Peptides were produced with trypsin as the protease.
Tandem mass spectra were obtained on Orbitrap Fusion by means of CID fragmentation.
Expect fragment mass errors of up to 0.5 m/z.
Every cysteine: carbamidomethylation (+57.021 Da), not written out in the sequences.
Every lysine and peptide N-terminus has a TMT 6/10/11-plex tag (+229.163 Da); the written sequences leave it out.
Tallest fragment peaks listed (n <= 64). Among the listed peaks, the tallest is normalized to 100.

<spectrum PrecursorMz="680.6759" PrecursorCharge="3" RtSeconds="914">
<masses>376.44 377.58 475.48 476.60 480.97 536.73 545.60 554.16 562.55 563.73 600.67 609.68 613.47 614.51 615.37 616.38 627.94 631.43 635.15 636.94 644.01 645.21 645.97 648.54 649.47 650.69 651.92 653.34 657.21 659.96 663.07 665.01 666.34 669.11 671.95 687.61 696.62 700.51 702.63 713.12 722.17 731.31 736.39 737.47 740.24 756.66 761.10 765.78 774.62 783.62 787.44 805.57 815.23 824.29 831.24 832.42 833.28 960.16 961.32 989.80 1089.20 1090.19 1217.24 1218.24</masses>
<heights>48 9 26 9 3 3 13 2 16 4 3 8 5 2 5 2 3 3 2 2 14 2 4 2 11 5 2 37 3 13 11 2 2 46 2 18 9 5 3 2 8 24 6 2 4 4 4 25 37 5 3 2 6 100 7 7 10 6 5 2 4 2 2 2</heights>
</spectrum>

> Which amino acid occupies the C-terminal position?
Arginine, written R.

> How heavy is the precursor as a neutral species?
Result 2039.006 Da; calc: (m/z − 1.00728) × 3.

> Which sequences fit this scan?
CDKAFHSSSSYHR
Confidence in the match: 0.98

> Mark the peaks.
475.48,y3
476.60,y3 iso1
480.97,y8^2
562.55,y4
563.73,y4 iso1
609.68,b6^2
631.43,y5-H2O
644.01,b7-H2O^2
649.47,y5
653.34,b7^2
687.61,b8-H2O^2
696.62,b8^2
731.31,b9-H2O^2
736.39,y6
737.47,y6 iso1
740.24,b9^2
774.62,b10-H2O^2
783.62,b10^2